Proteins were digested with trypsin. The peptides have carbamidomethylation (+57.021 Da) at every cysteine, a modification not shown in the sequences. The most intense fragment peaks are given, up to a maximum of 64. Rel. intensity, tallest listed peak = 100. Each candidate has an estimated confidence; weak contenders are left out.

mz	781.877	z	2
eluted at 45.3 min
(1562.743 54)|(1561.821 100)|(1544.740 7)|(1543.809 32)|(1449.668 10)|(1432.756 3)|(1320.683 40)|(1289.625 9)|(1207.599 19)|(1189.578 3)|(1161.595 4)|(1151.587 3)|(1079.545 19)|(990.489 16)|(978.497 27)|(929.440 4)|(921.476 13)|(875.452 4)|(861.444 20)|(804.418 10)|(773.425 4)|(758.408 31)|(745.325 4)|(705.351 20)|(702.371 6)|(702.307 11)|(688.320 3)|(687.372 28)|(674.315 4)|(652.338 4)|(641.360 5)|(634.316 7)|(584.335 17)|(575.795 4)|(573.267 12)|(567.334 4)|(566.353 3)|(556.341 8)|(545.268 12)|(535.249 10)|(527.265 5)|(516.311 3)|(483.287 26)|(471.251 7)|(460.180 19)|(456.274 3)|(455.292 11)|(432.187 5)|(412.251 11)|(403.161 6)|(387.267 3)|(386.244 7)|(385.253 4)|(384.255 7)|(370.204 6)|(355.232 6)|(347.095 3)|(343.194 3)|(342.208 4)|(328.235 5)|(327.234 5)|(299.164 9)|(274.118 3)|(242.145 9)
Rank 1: LCEGIEGVAVEMQK
How sure: 0.99
Mods: only the fixed ones
Theoretical neutral mass: 1561.7480 Da
Bonds covered: 10 of 13
Fragment annotation:
y4+	535.249
y5+	634.316
y6+	705.351
y7+	804.418
y8+	861.444
y9+	990.489
y12+	1289.625
y13+	1449.668
b2+	274.118
b3+	403.161
b4+	460.180
b5+	573.267
b6+	702.307
b9+	929.440
y6-NH3+	688.320
a4+	432.187
a5+	545.268
a6+	674.315
parent+	1562.743
Another precursor seems to contribute: AGIIGATGYAGNEIVR/2 at m/z 781.41, with b3+ 242.145, b4+ 355.232, y3+ 387.267, b5+ 412.251, b6+ 483.287, y4+ 516.311, b7+ 584.335, b8+ 641.360, y6+ 687.372, y7+ 758.408, b10+ 875.452, y8+ 921.476, y12+ 1207.599, y13+ 1320.683